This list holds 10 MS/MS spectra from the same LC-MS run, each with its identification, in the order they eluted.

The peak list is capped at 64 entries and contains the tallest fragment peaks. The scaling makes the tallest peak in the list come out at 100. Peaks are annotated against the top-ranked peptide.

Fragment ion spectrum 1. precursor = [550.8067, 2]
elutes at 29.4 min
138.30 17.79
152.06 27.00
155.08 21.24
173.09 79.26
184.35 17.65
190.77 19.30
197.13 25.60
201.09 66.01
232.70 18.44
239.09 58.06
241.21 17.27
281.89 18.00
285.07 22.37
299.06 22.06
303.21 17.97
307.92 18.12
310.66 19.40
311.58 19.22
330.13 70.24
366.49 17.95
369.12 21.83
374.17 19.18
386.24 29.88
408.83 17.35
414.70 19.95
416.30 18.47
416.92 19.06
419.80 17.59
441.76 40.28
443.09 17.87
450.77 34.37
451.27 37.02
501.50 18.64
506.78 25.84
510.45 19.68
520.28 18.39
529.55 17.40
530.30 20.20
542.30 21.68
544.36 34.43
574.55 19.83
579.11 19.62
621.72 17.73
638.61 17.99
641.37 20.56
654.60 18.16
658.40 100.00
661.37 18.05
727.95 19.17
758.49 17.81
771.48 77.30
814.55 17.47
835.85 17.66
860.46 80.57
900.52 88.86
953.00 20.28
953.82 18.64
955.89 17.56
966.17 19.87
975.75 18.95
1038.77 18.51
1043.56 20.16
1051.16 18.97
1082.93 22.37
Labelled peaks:
y5: 658.40
y7: 900.52
a2: 173.09
y6: 771.48
b3: 330.13
b2: 201.09
y7-H2O++: 441.76
y7++ iso1: 451.27
y4: 544.36
y7++: 450.77
y6++: 386.24
p-NH3++: 542.30
y5-NH3: 641.37
y3: 416.30
y2: 303.21
Suggested sequence: AEEINQLRK
Match confidence: almost certain

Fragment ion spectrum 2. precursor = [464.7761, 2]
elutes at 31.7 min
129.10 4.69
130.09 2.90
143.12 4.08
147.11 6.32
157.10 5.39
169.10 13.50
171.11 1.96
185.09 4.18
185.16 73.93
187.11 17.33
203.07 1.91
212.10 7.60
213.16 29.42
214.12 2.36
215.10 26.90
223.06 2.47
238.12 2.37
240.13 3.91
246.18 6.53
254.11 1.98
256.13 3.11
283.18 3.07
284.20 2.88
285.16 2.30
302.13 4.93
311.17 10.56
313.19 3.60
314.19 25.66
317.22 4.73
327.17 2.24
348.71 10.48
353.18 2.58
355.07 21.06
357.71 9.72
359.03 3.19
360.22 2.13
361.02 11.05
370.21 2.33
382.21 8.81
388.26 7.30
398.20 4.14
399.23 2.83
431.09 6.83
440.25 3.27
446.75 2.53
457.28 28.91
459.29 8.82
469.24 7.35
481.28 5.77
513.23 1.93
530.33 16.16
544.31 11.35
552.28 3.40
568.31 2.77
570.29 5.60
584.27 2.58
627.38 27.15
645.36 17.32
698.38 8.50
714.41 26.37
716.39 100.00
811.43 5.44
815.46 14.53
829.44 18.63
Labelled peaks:
y7: 716.39
a2: 185.16
b2: 213.16
y4: 457.28
y6: 645.36
y8: 815.46
y5: 544.31
internal PNV: 311.17
y7-H2O: 698.38
internal PN: 212.10
y2: 246.18
y1: 147.11
internal SP-CO: 157.10
y1-H2O: 129.10
internal SP: 185.09
internal SPNV: 398.20
internal VA-CO: 143.12
y4-NH3: 440.25
y1-NH3: 130.09
b3: 284.20
y8-H2O++: 399.23
internal NV: 214.12
y3: 360.22
internal VA: 171.11
Suggested sequence: IVATSPNVK
Match confidence: almost certain

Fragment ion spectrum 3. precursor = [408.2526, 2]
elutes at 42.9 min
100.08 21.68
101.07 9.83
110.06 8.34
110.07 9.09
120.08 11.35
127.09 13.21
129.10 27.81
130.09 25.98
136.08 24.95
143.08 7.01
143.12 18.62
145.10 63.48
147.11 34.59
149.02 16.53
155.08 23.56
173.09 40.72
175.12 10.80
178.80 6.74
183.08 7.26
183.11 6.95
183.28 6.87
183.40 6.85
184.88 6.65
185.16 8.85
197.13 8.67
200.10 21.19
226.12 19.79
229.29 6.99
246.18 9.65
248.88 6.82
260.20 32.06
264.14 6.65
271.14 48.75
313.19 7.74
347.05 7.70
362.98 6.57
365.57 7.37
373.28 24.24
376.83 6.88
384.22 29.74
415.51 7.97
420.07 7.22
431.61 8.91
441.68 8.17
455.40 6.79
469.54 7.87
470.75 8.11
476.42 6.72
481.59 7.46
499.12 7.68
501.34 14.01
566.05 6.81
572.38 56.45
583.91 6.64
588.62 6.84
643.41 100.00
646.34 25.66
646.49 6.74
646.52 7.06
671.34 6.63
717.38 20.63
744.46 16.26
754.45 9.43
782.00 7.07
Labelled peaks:
y6: 643.41
a2: 145.10
y5: 572.38
internal AAQ: 271.14
b2: 173.09
y1: 147.11
y2: 260.20
internal AAQI: 384.22
y1-H2O: 129.10
y1-NH3: 130.09
y3: 373.28
b2-H2O: 155.08
internal AQ: 200.10
b3-H2O: 226.12
y7: 744.46
y4: 501.34
immonium Q: 101.07
internal AQI: 313.19
internal AA: 143.08
Suggested sequence: ATAAQILK
Match confidence: almost certain

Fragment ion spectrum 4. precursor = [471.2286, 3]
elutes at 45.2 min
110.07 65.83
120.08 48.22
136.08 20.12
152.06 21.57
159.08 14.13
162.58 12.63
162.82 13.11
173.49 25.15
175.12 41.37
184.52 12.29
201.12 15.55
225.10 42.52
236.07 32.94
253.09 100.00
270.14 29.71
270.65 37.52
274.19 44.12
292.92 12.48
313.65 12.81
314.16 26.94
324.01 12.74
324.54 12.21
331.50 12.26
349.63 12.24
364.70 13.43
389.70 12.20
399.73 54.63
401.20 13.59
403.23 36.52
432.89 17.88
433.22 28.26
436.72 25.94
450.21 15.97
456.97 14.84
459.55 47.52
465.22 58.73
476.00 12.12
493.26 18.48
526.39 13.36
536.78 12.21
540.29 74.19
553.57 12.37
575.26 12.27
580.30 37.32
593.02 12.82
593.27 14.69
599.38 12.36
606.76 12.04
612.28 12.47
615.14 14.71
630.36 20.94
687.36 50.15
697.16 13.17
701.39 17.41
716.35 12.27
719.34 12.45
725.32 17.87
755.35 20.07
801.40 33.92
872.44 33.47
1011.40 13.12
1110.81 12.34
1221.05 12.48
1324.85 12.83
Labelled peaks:
b2: 253.09
y4: 540.29
immonium H: 110.07
p-H2O+++: 465.22
y5: 687.36
immonium F: 120.08
y2: 274.19
a2: 225.10
y1: 175.12
y4++: 270.65
y10++: 580.30
y3: 403.23
y6: 801.40
y7: 872.44
y11+++ iso1: 433.22
y7++: 436.72
y8++: 493.26
y11+++: 432.89
b7: 725.32
internal SL: 201.12
b6-H2O: 593.27
y6++: 401.20
y9++: 536.78
Suggested sequence: DHSSLANFHEVR
Match confidence: almost certain

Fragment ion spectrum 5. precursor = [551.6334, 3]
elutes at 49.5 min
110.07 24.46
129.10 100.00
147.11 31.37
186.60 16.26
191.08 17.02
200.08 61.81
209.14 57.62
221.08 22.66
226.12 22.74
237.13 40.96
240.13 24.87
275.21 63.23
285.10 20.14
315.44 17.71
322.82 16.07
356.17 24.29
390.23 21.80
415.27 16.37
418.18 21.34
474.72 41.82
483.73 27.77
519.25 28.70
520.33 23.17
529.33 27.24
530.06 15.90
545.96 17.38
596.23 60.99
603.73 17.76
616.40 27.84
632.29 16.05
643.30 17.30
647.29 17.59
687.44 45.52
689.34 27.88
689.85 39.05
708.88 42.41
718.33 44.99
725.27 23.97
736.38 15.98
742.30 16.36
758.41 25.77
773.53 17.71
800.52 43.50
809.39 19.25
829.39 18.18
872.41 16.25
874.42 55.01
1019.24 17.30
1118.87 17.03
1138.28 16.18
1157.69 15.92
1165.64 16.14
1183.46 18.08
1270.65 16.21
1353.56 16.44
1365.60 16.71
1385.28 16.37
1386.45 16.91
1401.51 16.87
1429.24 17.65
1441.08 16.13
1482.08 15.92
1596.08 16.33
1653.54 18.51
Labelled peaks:
y1-H2O: 129.10
y2: 275.21
b5: 596.23
a2: 209.14
y6: 687.44
y7: 800.52
y12++: 708.88
b8-H2O++: 474.72
b2: 237.13
b12++: 689.85
y1: 147.11
b9++: 519.25
y5: 616.40
b8++: 483.73
y9++: 529.33
y13++: 758.41
immonium H: 110.07
b6: 725.27
y9-H2O++: 520.33
y3: 390.23
b7-H2O++: 418.18
p-NH3+++: 545.96
Suggested sequence: HVDEDEKLALLDKK
Match confidence: almost certain

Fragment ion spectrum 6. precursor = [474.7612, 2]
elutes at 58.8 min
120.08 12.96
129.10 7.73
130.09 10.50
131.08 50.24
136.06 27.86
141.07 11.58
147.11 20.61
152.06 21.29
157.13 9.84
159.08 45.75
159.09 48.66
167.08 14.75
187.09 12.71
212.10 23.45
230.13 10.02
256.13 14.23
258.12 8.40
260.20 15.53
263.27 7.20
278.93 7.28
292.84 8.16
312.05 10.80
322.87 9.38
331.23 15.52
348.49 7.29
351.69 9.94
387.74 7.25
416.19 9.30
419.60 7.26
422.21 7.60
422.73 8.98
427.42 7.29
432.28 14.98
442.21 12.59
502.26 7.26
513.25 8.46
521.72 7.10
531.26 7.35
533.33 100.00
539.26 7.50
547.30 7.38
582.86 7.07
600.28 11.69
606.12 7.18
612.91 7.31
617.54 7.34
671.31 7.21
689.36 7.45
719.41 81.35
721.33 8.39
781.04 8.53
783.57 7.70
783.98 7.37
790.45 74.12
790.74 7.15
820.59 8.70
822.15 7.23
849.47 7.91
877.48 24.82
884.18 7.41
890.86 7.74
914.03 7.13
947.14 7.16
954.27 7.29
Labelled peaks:
y5: 533.33
y6: 719.41
y7: 790.45
a2: 131.08
immonium W: 159.09
b2: 159.08
y8: 877.48
b3-H2O: 212.10
y1: 147.11
y2: 260.20
y3: 331.23
y4: 432.28
b6-H2O: 600.28
b2-H2O: 141.07
y1-NH3: 130.09
internal AW-CO: 230.13
y6-NH3++: 351.69
b4: 416.19
internal AW: 258.12
y1-H2O: 129.10
b7-H2O: 671.31
Suggested sequence: ASAWTTAIK
Match confidence: almost certain

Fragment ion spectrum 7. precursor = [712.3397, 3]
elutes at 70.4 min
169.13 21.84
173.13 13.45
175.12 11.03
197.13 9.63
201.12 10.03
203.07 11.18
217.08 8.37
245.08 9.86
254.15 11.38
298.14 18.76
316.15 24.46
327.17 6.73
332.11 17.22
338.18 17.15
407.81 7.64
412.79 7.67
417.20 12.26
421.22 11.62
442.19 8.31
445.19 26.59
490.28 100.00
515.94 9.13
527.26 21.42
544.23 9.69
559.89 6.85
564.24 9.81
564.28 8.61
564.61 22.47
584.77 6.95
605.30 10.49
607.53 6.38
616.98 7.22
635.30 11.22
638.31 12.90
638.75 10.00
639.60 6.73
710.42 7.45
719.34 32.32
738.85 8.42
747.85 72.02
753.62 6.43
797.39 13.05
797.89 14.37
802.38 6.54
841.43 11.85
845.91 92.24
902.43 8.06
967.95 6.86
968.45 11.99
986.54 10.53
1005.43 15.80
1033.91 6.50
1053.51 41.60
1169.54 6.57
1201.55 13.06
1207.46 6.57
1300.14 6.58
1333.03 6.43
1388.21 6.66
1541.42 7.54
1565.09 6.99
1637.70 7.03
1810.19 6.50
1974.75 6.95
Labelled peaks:
y4: 490.28
y16++: 845.91
y14++: 747.85
y9: 1053.51
y13++: 719.34
b4: 445.19
b3: 316.15
internal PV-CO: 169.13
y9++: 527.26
b3-H2O: 298.14
internal SDE: 332.11
y15++ iso1: 797.89
a2: 173.13
y15++: 797.39
a4: 417.20
y18++ iso1: 968.45
y7: 841.43
y7++: 421.22
internal PVG: 254.15
y11++: 635.30
internal SD: 203.07
y1: 175.12
y5: 605.30
b2: 201.12
internal DE: 245.08
internal PDHVD: 564.24
internal PV: 197.13
y14-H2O++: 738.85
internal TD: 217.08
y10++: 584.77
y18++: 967.95
internal GPAT: 327.17
Suggested sequence: LSDEPVGPATDPDHVDPAFR
Match confidence: almost certain

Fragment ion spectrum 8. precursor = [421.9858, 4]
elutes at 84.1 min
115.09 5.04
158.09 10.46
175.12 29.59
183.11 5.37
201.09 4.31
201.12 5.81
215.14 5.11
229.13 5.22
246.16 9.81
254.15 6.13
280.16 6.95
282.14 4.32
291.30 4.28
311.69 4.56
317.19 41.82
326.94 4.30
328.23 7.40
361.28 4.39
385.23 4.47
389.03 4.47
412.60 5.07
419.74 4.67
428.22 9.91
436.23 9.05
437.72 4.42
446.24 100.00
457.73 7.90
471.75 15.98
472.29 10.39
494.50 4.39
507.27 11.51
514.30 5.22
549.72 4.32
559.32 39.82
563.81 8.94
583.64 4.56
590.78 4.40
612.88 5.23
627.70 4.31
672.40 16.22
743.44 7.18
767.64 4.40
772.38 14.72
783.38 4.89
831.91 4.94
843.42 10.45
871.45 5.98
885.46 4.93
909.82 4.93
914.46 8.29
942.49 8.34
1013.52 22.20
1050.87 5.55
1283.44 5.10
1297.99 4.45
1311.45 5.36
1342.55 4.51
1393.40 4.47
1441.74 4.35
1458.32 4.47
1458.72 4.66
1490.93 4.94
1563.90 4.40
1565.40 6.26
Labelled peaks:
y4: 446.24
y3: 317.19
y5: 559.32
y1: 175.12
b10: 1013.52
y6: 672.40
b9++: 471.75
b7: 772.38
b10++: 507.27
y1-NH3: 158.09
y4-H2O: 428.22
y2: 246.16
b8++: 436.23
b11++: 563.81
b9: 942.49
b3: 328.23
y7: 743.44
y5++: 280.16
b8: 871.45
b5: 514.30
y2-NH3: 229.13
internal AE: 201.09
Suggested sequence: KKADAEEVAALIEAAR
Match confidence: almost certain

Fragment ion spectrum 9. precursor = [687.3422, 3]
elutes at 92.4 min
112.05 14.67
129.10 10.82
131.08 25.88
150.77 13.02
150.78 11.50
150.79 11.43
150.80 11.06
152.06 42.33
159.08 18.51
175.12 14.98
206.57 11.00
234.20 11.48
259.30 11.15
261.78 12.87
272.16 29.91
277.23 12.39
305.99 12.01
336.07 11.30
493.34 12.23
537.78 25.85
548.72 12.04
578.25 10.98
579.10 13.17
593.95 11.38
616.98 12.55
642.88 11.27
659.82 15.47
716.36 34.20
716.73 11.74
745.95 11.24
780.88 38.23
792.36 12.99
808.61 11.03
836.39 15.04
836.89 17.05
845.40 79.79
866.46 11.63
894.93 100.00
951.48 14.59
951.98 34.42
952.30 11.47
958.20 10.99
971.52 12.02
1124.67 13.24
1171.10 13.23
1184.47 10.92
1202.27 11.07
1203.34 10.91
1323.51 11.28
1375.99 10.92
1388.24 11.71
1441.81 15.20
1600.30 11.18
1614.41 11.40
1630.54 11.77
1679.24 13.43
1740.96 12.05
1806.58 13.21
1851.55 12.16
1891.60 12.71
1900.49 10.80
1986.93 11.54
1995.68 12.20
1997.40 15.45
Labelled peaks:
y15++: 894.93
y14++: 845.40
y13++: 780.88
y12++: 716.36
b3: 272.16
a2: 131.08
y9++: 537.78
b2: 159.08
y14-NH3++: 836.89
y11++: 659.82
y14-H2O++: 836.39
y1: 175.12
y16++: 951.48
Suggested sequence: SAIVEELEDSRGELIEDR
Match confidence: highly likely

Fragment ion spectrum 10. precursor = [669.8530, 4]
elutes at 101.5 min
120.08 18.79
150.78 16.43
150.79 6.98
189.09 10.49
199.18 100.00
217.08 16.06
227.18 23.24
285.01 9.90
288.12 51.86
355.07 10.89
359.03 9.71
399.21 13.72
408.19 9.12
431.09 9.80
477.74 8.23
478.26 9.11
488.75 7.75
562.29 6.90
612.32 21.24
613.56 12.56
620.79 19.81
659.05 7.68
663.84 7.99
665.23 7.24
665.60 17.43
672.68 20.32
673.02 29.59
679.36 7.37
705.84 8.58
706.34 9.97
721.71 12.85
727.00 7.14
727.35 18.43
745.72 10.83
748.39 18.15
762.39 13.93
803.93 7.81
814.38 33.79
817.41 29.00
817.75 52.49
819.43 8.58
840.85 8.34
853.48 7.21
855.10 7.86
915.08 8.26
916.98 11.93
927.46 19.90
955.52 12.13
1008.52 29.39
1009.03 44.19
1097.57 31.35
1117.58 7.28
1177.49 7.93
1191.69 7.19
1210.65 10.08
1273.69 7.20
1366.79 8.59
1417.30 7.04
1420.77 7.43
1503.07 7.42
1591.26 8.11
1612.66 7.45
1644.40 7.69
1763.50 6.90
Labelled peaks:
a2: 199.18
y23+++ iso1: 817.75
internal SEA: 288.12
y19++ iso1: 1009.03
y8: 814.38
y11: 1097.57
y19+++ iso1: 673.02
y19++: 1008.52
y23+++: 817.41
b2: 227.18
y6: 612.32
y19+++: 672.68
y9: 927.46
immonium F: 120.08
y7: 727.35
p-NH3++++: 665.60
internal SE: 217.08
y3: 399.21
y20+++: 721.71
internal SE-CO: 189.09
y12: 1210.65
y24+++: 855.10
y13++: 679.36
y21++: 1117.58
Suggested sequence: LISEAFPSHTVHFIGLLSDGGVHSR
Match confidence: almost certain

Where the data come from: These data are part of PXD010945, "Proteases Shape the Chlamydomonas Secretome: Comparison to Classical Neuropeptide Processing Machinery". The biological material was derived from Chlamydomonas reinhardtii. Experimental condition: material: soluble secretome of mating gametes; extract: SDS-PAGE gel slice, tryptic digest. The peptides result from digestion with trypsin. Data were collected on Orbitrap Fusion.